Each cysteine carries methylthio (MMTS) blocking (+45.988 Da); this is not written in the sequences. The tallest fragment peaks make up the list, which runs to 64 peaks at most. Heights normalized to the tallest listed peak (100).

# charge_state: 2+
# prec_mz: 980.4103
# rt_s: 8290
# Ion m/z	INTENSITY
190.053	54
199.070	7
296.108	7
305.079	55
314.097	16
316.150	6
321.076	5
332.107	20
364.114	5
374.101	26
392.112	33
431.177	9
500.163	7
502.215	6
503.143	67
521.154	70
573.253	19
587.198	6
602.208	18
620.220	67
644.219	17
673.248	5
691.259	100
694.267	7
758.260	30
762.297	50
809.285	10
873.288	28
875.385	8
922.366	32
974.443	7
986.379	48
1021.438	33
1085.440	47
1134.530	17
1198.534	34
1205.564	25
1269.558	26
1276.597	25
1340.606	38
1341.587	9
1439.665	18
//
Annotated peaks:
* 296.108 = y2 +CK
* 500.163 = y4 +GM[Oxidation]
* 587.198 = y5 +S
* 644.219 = y6 +G
* 758.260 = y7 +N
* 873.288 = y8 +D
* 986.379 = y9 +I
* 1085.440 = y10 +V
* 1198.534 = y11 +L
* 1269.558 = y12 +A
* 1340.606 = y13 +A
* 1439.665 = y14 +V
* 190.053 = b1 +[Acetyl]-M[Oxidation]
* 305.079 = b2 +D
* 392.112 = b3 +S
* 521.154 = b4 +E
* 620.220 = b5 +V
* 691.259 = b6 +A
* 762.297 = b7 +A
* 875.385 = b8 +L
* 974.443 = b9 +V
* 694.267 = y7-CH4SO
* 809.285 = y8-CH4SO
* 1021.438 = y10-CH4SO
* 1134.530 = y11-CH4SO
* 1205.564 = y12-CH4SO
* 1276.597 = y13-CH4SO
* 374.101 = b3-H2O
* 503.143 = b4-H2O
* 602.208 = b5-H2O
* 673.248 = b6-H2O
* 364.114 = a3
* 314.097 = int DSE-H2O
* 316.150 = int SEV
* 332.107 = int DSE
* 431.177 = int DSEV
Putative peptide: [Acetyl]-M[Oxidation]DSEVAALVIDNGSGM[Oxidation]CK
Posterior probability: 0.99
Monoisotopic mass: 1958.8094 Da
Mass error: -1.7 ppm
Backbone bonds with an ion: 15 of 17
Protein: Actin (ACT1, P60010)
Location: 1-18
Observed mass: 1958.806 Da
Order not fixed by the main ion series: G15-M16, C17-K18

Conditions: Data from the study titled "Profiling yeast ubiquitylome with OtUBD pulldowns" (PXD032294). The sample originates from Saccharomyces cerevisiae. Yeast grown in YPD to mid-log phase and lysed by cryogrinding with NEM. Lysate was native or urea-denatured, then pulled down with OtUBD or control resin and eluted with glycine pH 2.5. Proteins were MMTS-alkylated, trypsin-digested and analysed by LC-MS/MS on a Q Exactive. Conditions of this sample: material: whole cell lysate, affinity pulldown eluate; medium: YPD; time: mid-exponential phase. Protease used: trypsin. These spectra were measured on Q Exactive.